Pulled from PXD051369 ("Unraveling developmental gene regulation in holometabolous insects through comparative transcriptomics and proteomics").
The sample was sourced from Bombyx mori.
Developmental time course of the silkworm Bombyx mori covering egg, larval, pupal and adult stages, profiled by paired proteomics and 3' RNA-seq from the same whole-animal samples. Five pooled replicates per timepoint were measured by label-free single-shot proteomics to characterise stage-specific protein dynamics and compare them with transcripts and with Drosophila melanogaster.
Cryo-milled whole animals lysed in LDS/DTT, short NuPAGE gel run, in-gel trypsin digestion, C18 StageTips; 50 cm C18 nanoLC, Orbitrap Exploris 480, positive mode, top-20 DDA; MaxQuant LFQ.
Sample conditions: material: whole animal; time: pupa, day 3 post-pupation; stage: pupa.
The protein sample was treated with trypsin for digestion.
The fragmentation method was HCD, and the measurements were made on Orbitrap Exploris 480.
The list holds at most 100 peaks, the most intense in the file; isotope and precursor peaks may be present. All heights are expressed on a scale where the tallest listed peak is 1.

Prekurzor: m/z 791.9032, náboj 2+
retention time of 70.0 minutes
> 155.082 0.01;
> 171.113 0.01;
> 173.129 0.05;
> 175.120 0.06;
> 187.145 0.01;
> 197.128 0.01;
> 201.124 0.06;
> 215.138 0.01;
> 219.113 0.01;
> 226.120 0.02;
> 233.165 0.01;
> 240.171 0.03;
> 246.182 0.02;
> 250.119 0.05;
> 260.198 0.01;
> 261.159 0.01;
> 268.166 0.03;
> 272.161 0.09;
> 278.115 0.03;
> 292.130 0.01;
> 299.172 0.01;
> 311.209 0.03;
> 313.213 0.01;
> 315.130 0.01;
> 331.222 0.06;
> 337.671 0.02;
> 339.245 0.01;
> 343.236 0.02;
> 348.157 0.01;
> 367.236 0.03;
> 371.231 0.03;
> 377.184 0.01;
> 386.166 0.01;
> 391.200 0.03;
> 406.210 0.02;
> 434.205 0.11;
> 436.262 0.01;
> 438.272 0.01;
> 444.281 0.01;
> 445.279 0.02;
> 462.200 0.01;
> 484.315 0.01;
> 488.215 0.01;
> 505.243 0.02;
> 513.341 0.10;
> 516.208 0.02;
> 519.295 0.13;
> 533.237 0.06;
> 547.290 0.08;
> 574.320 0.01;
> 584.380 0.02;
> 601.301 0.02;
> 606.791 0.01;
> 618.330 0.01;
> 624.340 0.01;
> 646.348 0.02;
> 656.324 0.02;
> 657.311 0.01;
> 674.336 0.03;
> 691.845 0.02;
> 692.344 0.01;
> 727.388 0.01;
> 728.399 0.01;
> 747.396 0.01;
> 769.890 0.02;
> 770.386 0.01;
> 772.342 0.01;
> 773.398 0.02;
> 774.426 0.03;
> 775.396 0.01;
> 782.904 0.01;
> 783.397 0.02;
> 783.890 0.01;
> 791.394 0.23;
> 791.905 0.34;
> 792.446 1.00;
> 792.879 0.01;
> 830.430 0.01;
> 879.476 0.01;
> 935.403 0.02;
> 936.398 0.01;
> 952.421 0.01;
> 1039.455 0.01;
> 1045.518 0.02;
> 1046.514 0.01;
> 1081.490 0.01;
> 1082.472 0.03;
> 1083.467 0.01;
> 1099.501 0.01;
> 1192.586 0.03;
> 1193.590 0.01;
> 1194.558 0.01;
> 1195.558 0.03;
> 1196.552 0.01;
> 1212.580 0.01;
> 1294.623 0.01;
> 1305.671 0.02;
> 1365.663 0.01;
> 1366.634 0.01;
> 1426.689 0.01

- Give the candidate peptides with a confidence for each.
  #1 TVAVLFYDNNDRR	almost certain, 99%

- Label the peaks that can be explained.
  - y(1), 175.12
- y(2), 331.22
- y(5), 674.34
- y(7), 952.42
- y(8), 1099.50
- y(9), 1212.58
- y(9)++, 606.79
- y(10)++, 656.32
- y(11)++, 691.85
- b(2), 201.12
- b(3), 272.16
- b(4), 371.23
- b(5), 484.32
- y(2)-H2O, 313.21
- y(5)-NH3, 657.31
- y(6)-NH3, 772.34
- y(7)-NH3, 935.40
- y(8)-H2O, 1081.49
- y(8)-NH3, 1082.47
- y(9)-H2O, 1194.56
- y(9)-NH3, 1195.56
- y(10)-NH3, 1294.62
- y(11)-NH3, 1365.66
- a(2), 173.13
- a(4), 343.24
- precursor-H2O++, 782.90
- precursor-NH3++, 783.40
- precursor++, 791.91
- y(11)++ isotope, 692.34
- y(8)-NH3 isotope, 1083.47
- y(9)-NH3 isotope, 1196.55

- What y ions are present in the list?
  y1, y2, y5, y7, y8, y9, y10 and y11.

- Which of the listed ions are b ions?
  b2, b3, b4 and b5.

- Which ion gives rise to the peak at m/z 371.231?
  Peak at m/z 371.231, assigned b(4): the first 4 residues (TVAV), charge 1+.

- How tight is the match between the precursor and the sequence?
  We calculate m/z 791.9023, so the error is +1.2 ppm.